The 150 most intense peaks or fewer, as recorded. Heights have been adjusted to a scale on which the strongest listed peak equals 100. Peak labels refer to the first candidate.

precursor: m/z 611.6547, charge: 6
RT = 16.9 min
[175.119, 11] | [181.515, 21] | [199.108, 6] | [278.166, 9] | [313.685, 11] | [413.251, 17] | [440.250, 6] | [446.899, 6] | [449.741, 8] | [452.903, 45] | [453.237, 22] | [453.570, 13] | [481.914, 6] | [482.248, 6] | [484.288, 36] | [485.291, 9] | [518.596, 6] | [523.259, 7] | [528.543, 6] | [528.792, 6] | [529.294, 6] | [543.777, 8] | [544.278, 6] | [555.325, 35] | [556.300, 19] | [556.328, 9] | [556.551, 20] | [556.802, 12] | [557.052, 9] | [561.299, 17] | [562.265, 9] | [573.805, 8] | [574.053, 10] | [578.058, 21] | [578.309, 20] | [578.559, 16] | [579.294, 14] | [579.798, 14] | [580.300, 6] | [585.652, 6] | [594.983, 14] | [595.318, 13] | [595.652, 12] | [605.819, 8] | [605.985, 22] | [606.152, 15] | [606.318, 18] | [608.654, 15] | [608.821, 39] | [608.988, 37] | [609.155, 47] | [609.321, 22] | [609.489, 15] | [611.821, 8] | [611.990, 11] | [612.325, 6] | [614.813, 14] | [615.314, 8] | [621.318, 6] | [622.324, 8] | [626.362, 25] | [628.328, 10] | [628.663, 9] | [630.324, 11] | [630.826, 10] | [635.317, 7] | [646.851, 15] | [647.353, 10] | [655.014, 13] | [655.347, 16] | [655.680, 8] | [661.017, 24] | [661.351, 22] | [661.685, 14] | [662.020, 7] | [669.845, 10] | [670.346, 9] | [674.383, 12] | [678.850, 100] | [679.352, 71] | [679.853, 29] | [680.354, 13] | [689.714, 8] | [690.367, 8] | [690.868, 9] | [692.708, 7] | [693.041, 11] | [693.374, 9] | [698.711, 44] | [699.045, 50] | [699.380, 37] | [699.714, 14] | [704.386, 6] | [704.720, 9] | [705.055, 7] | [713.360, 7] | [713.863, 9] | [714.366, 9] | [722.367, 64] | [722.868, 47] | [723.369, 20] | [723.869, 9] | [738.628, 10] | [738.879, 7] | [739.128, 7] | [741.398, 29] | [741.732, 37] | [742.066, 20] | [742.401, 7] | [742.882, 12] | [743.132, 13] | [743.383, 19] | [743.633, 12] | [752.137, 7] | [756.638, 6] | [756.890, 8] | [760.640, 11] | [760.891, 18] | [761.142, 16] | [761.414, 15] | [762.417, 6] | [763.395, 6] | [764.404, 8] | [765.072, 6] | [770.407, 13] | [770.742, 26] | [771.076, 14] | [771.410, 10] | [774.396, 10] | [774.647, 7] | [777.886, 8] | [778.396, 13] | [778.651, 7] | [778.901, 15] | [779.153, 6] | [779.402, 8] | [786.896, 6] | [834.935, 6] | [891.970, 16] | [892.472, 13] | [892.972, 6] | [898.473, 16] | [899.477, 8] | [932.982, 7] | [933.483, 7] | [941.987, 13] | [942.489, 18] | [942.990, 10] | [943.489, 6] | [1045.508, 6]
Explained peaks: y1 at 175.119, y5 at 561.299, y6 at 674.383, y7 at 761.414, y8 at 898.473, y8^2 at 449.741, y9 at 1045.508, y9^2 at 523.259, y11^2 at 630.324, y12^2 at 678.850, y12^3 at 452.903, y13^2 at 722.367, y13^3 at 481.914, y17^2 at 941.987, y17^3 at 628.328, b5 at 413.251, b6 at 484.288, b7 at 555.325, b7^2 at 278.166, b8 at 626.362, b8^2 at 313.685, b20^2 at 891.970, b20^3 at 594.983, b22^3 at 661.017, b23^3 at 698.711, b24^3 at 741.398, b25^3 at 770.407, y11-H2O^2 at 621.318, y12-CH4SO^2 at 646.851, y12-H2O^2 at 669.845, y13-CH4SO^2 at 690.367, y13-H2O^2 at 713.360, y14-NH3^2 at 777.886, y17-H2O^2 at 932.982, precursor-H2O^6 at 608.654, precursor-NH3^6 at 608.821, int(PT) at 199.108, int(PTLQ) at 440.250, y12^3 M+1 at 453.237, y12^3 M+2 at 453.570, y13^3 M+1 at 482.248, b6 M+1 at 485.291, b7 M+1 at 556.328, b20^3 M+1 at 595.318, b20^3 M+2 at 595.652, precursor-NH3^6 M+1 at 608.988, precursor-NH3^6 M+2 at 609.155, precursor-NH3^6 M+3 at 609.321, y17^3 M+1 at 628.663, y11^2 M+1 at 630.826, y12-CH4SO^2 M+1 at 647.353, b22^3 M+1 at 661.351, b22^3 M+2 at 661.685, b22^3 M+3 at 662.020, y12-H2O^2 M+1 at 670.346, y12^2 M+1 at 679.352, y12^2 M+2 at 679.853, y12^2 M+3 at 680.354, y13-CH4SO^2 M+1 at 690.868, b23^3 M+1 at 699.045, b23^3 M+2 at 699.380, b23^3 M+3 at 699.714, y13-H2O^2 M+1 at 713.863, y13-H2O^2 M+2 at 714.366, y13^2 M+1 at 722.868, y13^2 M+2 at 723.369, y13^2 M+3 at 723.869, b24^3 M+1 at 741.732, b24^3 M+2 at 742.066, b24^3 M+3 at 742.401, y7 M+1 at 762.417, b25^3 M+1 at 770.742, b25^3 M+2 at 771.076, b25^3 M+3 at 771.410, b20^2 M+1 at 892.472, b20^2 M+2 at 892.972, y8 M+1 at 899.477, y17-H2O^2 M+1 at 933.483, y17^2 M+1 at 942.489, y17^2 M+2 at 942.990, y17^2 M+3 at 943.489
Suggested sequence: KAAAAAAAAGAAHAAKNEHVPTLQSPTLM[+15.9949]HSLGTLDR - very likely
Modified residues: oxidation on M29
Molecular formula: C156H258N50O50S
Mass error: -1.6 ppm
Explained intensity: 68%
Backbone bonds with an ion: 16 of 36
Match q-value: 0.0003
From protein: Uncharacterized protein (CHLRE_12g536550v5, A8IVI0)
Order not shown by the fragments: K1-A5, A9-V20, P21-T22, T27-L28, G33-D36

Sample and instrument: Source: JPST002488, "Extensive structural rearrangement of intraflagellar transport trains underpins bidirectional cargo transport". The material is from Chlamydomonas reinhardtii. Sample conditions: strain: CC-4422 (dhc1b-3, mt+); genotype: dhc1b-3 temperature-sensitive dynein-2 heavy chain mutant; material: cilia; treatment: 34 °C for 10 hours, in situ DSSO cross-linking; medium: Tris-acetate-phosphate (TAP); extract: DSSO cross-linked peptides, size exclusion chromatography fraction; fraction: SEC B2. Protease used: trypsin. Recorded on Orbitrap Eclipse.